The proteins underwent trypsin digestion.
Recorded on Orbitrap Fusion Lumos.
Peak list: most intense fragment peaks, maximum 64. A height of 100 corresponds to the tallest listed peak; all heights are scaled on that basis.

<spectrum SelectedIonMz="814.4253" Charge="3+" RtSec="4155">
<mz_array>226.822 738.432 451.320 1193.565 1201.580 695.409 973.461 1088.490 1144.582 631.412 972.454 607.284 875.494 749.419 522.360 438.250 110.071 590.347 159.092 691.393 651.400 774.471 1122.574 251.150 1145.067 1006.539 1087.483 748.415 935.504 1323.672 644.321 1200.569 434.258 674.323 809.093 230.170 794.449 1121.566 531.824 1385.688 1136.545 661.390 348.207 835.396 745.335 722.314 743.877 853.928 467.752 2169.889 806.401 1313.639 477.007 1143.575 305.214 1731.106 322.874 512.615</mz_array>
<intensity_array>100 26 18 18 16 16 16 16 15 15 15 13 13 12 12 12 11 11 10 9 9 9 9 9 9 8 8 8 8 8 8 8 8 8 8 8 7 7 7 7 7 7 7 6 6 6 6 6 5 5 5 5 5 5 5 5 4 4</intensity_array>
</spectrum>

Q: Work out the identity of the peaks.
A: 451.320 y1; 522.360 y2; 651.400 y3; 738.432 y4; 875.494 y5; 438.250 y5²⁺; 434.258 b1; 590.347 b3; 691.393 b4; 748.415 b5; 110.071 imm H; 159.092 imm W; 305.214 tag ion

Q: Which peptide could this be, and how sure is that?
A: (+304.21)-EGVTGWADTTMLHSEAK(+304.21)
Chance of being right: 99%

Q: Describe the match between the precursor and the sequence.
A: The calculated m/z equals 814.4257; accordingly, the error equals -0.5 ppm.

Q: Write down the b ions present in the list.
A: b1, b3, b4 and b5.

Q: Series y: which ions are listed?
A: y1, y2, y3, y4 and y5.

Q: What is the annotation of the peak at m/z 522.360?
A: The ion y2 gives the peak at m/z 522.360; it corresponds to the last 2 residues (AK), charge 1+.